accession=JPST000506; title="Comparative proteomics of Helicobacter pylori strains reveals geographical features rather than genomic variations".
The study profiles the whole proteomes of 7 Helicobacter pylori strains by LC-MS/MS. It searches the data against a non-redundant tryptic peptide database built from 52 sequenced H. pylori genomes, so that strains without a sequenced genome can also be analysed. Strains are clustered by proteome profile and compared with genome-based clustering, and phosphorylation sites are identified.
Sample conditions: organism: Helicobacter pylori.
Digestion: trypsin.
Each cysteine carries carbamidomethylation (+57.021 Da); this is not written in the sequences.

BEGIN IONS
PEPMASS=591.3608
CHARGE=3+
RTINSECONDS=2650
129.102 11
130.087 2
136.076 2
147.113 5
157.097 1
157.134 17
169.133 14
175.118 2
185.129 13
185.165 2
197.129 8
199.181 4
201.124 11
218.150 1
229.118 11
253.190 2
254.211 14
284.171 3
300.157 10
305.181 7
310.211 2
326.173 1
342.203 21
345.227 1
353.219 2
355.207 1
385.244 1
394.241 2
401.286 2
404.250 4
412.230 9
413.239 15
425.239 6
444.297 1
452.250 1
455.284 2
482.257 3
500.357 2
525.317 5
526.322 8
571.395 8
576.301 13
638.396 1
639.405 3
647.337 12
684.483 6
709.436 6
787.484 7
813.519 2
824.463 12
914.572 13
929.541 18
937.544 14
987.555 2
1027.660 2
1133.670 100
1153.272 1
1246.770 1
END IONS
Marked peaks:
m/z 129.102: y1-H2O
m/z 130.087: y1-NH3
m/z 147.113: y1
m/z 157.134: a2
m/z 169.133: internal PV-CO
m/z 185.129: b2
m/z 197.129: internal PV
m/z 201.124: internal LD-CO
m/z 229.118: internal LD
m/z 284.171: y2
m/z 300.157: internal ALD
m/z 310.211: internal LPV
m/z 342.203: internal LDL
m/z 355.207: y3
m/z 385.244: a4
m/z 412.230: y4
m/z 413.239: b4
m/z 425.239: internal PVID
m/z 455.284: internal LDLL
m/z 525.317: y5
m/z 526.322: b5
m/z 638.396: y6
m/z 639.405: b6
m/z 709.436: y7
m/z 824.463: y8
m/z 937.544: y9
m/z 1133.670: y11
m/z 1246.770: y12
Proposed sequence: IALDLLPVIDALLGAHK [confident]
Elemental formula: C83H142N20O22; Calculated mass: 1771.0608 Da; Share of listed intensity explained: 70%; Protein match: Protein GrpE (grpE, P55970); Position in protein: 86-102; Order taken from the database: I1-A2, L3-D4, P7-V8